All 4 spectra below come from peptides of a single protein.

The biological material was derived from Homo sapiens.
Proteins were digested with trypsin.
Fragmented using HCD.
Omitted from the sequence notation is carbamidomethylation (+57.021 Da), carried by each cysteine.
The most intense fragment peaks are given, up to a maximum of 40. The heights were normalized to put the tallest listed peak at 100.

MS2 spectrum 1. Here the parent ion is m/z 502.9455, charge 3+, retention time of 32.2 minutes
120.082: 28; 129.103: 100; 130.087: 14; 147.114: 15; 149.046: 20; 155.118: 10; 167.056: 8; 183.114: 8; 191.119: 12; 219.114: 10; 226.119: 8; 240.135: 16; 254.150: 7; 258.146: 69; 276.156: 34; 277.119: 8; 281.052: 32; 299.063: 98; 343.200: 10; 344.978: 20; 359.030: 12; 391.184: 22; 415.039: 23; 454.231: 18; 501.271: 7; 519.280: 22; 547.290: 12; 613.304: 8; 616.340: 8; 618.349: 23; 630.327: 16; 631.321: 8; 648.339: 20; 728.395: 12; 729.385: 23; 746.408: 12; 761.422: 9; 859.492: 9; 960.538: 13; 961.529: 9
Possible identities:
#1 KAAFETLQVKDEK [firm, 99%]
Peak labels:
- y1+, 147.114
- y2+, 276.156
- y3+, 391.184
- y4+, 519.280
- y5+, 618.349
- y6+, 746.408
- y7+, 859.492
- y8+, 960.538
- b5+, 547.290
- b6+, 648.339
- b7+, 761.422
- b11++, 616.340
- y1-H2O+, 129.103
- y1-NH3+, 130.087
- y2-H2O+, 258.146
- y4-H2O+, 501.271
- y6-H2O+, 728.395
- y6-NH3+, 729.385
- b2-NH3+, 183.114
- b3-NH3+, 254.150
- b6-H2O+, 630.327
- int. AF-CO, 191.119
- int. AF, 219.114
- int. FE, 277.119
- int. TLQ, 343.200
- immonium F, 120.082

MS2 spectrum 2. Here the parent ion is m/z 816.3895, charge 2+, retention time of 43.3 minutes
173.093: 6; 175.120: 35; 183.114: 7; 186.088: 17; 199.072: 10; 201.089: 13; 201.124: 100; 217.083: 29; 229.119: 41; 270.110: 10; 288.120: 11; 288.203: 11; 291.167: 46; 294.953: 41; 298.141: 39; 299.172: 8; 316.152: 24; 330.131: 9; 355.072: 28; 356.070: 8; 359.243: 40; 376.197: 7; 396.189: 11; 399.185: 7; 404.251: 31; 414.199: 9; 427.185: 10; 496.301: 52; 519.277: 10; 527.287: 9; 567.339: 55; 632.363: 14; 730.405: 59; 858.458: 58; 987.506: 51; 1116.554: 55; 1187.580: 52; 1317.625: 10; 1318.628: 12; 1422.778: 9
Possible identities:
#1 DLSEAEEQYAHALR [firm, 99%]
Peak labels:
- y1+, 175.120
- y2+, 288.203
- y3+, 359.243
- y4+, 496.301
- y5+, 567.339
- y6+, 730.405
- y7+, 858.458
- y8+, 987.506
- y9+, 1116.554
- y10+, 1187.580
- b2+, 229.119
- b3+, 316.152
- b3-H2O+, 298.141
- b4-H2O+, 427.185
- a2+, 201.124
- int. EA-CO, 173.093
- int. SE-H2O, 199.072
- int. EA, 201.089
- int. SE, 217.083
- int. SEA-H2O, 270.110
- int. SEA, 288.120
- int. EAE, 330.131

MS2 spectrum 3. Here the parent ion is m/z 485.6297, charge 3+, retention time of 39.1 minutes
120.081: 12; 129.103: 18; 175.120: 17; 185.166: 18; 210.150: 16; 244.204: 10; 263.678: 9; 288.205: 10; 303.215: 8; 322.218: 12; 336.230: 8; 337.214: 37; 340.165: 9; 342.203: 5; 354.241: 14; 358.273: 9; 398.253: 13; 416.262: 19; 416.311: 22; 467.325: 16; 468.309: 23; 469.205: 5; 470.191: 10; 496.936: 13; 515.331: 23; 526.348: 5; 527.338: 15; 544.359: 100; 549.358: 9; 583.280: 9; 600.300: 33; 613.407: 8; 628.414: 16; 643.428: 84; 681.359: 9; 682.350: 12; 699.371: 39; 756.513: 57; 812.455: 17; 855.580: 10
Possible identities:
#1 NDKELVLVQLRK [firm, 99%]
Peak labels:
- y2+, 303.215
- y4+, 544.359
- y5+, 643.428
- y5++, 322.218
- y6+, 756.513
- y7+, 855.580
- y9++, 549.358
- y10++, 613.407
- b5+, 600.300
- b6+, 699.371
- b7+, 812.455
- y1-H2O+, 129.103
- y4-H2O+, 526.348
- y4-NH3+, 527.338
- b3-H2O+, 340.165
- b4-H2O+, 469.205
- b4-NH3+, 470.191
- b5-NH3+, 583.280
- b6-H2O+, 681.359
- b6-NH3+, 682.350
- int. ELV, 342.203
- int. QLR, 398.253

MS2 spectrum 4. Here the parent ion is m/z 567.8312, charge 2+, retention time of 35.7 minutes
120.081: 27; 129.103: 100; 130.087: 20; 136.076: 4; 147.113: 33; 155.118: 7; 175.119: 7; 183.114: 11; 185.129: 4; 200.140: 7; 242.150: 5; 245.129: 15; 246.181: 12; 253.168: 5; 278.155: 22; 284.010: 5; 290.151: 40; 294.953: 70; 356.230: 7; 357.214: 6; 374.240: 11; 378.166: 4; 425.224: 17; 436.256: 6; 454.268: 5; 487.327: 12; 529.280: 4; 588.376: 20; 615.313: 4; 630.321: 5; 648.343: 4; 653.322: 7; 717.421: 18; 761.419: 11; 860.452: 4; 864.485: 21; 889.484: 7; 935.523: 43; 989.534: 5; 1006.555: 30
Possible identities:
#1 KAAFETLQVK [firm, 99%]
Peak labels:
- y1+, 147.113
- y2+, 246.181
- y3+, 374.240
- y4+, 487.327
- y5+, 588.376
- y6+, 717.421
- y7+, 864.485
- y8+, 935.523
- y9+, 1006.555
- b2+, 200.140
- b6+, 648.343
- b7+, 761.419
- b8+, 889.484
- y1-H2O+, 129.103
- y1-NH3+, 130.087
- y3-H2O+, 356.230
- y3-NH3+, 357.214
- y9-NH3+, 989.534
- b2-NH3+, 183.114
- b3-H2O+, 253.168
- b5-H2O+, 529.280
- b6-H2O+, 630.321
- int. LQ, 242.150
- int. AAF, 290.151
- int. FET, 378.166
- immonium F, 120.081

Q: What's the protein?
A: Dynein regulatory complex subunit 2 (CCDC65, Q8IXS2).

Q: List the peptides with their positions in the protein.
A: DLSEAEEQYAHALR (105-118), KAAFETLQVK (241-250), KAAFETLQVKDEK (241-253), NDKELVLVQLRK (295-306).

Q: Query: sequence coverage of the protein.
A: They cover 39 of 484 residues (8%).